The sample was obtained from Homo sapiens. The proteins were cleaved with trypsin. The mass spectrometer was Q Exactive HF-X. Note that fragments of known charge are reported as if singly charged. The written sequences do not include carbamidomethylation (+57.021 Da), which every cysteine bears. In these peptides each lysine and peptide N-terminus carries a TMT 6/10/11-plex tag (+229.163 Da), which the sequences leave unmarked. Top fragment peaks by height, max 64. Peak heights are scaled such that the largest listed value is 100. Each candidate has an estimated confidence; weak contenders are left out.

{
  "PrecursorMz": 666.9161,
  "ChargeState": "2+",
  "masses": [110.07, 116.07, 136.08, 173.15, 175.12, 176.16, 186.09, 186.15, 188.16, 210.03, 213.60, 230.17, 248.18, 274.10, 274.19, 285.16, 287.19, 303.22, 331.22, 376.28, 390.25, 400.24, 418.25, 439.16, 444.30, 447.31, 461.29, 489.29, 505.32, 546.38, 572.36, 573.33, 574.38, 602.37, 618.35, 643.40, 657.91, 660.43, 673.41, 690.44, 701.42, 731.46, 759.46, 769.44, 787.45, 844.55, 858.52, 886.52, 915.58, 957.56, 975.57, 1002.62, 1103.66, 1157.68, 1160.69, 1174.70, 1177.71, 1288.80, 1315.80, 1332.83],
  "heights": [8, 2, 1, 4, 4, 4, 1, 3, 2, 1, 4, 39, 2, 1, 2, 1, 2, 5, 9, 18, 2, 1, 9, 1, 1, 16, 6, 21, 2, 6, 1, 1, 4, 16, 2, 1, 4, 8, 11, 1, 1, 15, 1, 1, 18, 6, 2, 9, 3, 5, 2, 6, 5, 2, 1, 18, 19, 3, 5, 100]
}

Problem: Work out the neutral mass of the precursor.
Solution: By the relation M = (m/z − 1.00728) × 2, M is 1331.818 Da.

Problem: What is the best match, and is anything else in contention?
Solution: TSAIANVAK, 99%

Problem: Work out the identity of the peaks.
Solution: internal-AN = 186.09 | tag ion = 230.17 | internal-ANV = 285.16 | a1 = 303.22 | b1 = 331.22 | y1 = 376.28 | a2 = 390.25 | b2-H2O = 400.24 | b2 = 418.25 | y2 = 447.31 | a3 = 461.29 | b3 = 489.29 | y3 = 546.38 | a4 = 574.38 | b4 = 602.37 | y4-NH3 = 643.40 | prec-H2O(2+) = 657.91 | y4 = 660.43 | b5 = 673.41 | y5 = 731.46 | a6 = 759.46 | b6-H2O = 769.44 | b6 = 787.45 | y6 = 844.55 | a7 = 858.52 | b7 = 886.52 | y7 = 915.58 | b8 = 957.56 | y8 = 1002.62 | prec = 1332.83

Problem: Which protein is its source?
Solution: Death-associated protein-like 1 (DAPL1, A0PJW8), residues 48 to 56.